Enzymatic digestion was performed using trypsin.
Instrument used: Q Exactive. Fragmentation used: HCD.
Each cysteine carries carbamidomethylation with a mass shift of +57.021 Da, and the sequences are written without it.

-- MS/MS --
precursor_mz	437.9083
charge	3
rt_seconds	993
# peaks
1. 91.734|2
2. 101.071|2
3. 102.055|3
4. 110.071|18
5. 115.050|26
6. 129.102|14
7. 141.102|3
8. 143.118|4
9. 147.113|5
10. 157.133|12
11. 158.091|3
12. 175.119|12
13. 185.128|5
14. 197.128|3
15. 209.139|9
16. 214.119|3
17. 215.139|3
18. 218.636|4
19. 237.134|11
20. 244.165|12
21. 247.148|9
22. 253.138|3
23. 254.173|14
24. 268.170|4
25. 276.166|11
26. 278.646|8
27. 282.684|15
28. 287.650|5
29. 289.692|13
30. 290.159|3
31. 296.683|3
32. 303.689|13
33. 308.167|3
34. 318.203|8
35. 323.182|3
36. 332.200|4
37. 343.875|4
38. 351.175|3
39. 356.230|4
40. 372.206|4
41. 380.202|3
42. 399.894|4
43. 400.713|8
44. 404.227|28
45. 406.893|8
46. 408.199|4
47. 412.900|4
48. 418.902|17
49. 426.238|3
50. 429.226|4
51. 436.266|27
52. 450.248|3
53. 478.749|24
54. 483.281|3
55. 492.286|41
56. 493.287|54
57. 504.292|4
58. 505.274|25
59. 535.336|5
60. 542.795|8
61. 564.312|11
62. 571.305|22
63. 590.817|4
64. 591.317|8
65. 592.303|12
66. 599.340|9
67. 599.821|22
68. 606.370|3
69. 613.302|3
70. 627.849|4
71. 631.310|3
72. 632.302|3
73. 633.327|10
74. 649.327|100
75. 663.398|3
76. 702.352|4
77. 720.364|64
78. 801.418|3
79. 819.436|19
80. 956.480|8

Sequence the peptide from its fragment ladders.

The precursor at m/z 437.9083, charge 3+, has a neutral mass of 1310.703 Da.

The y series is read from the C-terminus and starts from water plus a proton (19.018):
y1 175.119: +156.101 = R
y2 276.166: +101.047 = T
y3 404.227: +128.061 = Q
y4 505.274: +101.047 = T
y5 592.303: +87.029 = S
y6 649.327: +57.024 = G
y7 720.364: +71.037 = A
y8 819.436: +99.072 = V
y9 956.480: +137.044 = H
Intact peptide (MH+) less the final y ion: 355.23 = residues left unassigned

b-ion series, N-terminus onward, starting at 1.007 (a proton):
b 356.230: +355.223 = residues left unassigned
b 493.287: +137.057 = H
b 663.398: +170.111 = maybe A + V, or G + L/I; order not shown

Combined: {355.223}HVAGSTQTR. These steps give only the mass of each gap.

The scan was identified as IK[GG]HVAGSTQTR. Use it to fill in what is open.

The gap of 355.223 is IK[GG], calculated 355.222.
The whole peptide comes to 1310.705 Da, against 1310.703 measured.

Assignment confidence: very high
Marked peaks:
- immonium Q, 101.071
- immonium H, 110.071
- y1-NH3, 158.091
- y1, 175.119
- internal HV-CO, 209.139
- internal HV, 237.134
- b3^2+, 247.148
- y4^2+, 253.138
- y2, 276.166
- y5-H2O^2+, 287.650
- b4^2+, 296.683
- b5^2+, 332.200
- b2, 356.230
- internal K[GG]H, 380.202
- y3, 404.227
- y9^2+, 478.749
- b3, 493.287
- y4, 505.274
- y10-H2O^2+, 590.817
- y5, 592.303
- y10^2+, 599.821
- y6-H2O, 631.310
- y6-NH3, 632.302
- y6, 649.327
- b5, 663.398
- y7-H2O, 702.352
- y7, 720.364
- y8-H2O, 801.418
- y8, 819.436
- y9, 956.480